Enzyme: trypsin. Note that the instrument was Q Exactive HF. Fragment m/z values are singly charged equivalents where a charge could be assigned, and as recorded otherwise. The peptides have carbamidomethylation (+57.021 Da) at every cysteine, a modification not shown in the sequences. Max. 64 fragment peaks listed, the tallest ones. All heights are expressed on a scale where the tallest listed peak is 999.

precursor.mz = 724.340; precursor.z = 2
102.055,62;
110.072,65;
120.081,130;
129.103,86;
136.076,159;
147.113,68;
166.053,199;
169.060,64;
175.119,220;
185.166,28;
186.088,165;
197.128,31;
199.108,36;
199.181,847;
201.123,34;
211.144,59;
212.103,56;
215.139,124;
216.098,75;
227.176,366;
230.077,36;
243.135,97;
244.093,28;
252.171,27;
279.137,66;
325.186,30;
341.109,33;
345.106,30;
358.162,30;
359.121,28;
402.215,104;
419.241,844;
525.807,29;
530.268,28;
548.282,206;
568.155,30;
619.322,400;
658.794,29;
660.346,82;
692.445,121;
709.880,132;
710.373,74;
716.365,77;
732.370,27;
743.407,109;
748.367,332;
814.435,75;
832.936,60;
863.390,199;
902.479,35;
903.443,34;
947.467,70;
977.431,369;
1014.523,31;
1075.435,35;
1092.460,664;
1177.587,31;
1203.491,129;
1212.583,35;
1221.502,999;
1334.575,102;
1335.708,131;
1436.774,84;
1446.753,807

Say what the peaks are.
175.119 -> y1 +R, 419.241 -> y3 +PF, 548.282 -> y4 +E, 619.322 -> y5 +A, 748.367 -> y6 +E, 863.390 -> y7 +D, 977.431 -> y8 +N, 1092.460 -> y9 +D, 1221.502 -> y10 +E, 1334.575 -> y11 +L, 227.176 -> b2 +LL, 402.215 -> y3-NH3, 530.268 -> y4-H2O, 1075.435 -> y9-NH3, 1203.491 -> y10-H2O, 658.794 -> y11-H2O²⁺, 199.181 -> a2, 215.139 -> int LE-CO, 230.077 -> int DN, 243.135 -> int LE, 341.109 -> int EDN-H2O, 345.106 -> int DND, 358.162 -> int LED, 359.121 -> int EDN, 102.055 -> imm E, 120.081 -> imm F

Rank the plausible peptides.
LLEDNDEAEPFR
How sure: secure

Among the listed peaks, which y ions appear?
y1, y3, y4, y5, y6, y7, y8, y9, y10 and y11.

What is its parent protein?
Xaa-Pro aminopeptidase (SMACR_04549, A0A8S8ZHE1), residues 79 to 90.